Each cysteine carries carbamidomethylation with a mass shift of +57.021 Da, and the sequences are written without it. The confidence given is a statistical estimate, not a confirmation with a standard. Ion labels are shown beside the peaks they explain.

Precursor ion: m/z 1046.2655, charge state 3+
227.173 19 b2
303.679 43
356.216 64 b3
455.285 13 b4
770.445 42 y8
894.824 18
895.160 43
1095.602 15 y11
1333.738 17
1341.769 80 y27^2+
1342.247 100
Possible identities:
1. ILEVPVGPELIGRVVDALGNPIDGKGPVNAK (0.60)

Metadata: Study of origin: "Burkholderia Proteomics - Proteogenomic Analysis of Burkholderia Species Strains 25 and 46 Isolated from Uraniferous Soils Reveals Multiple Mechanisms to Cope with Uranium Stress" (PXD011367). The sample was taken from Burkholderia sp. H5.7(2011). Experimental condition: strain: SRS-46; genome: SAMN08567954; material: cells; treatment: uranyl nitrate; dose: 1000 µM uranium; time: 1 day; medium: 4 M medium with 0.04% yeast extract. Enzymatic digestion was performed using trypsin. Run on Q Exactive.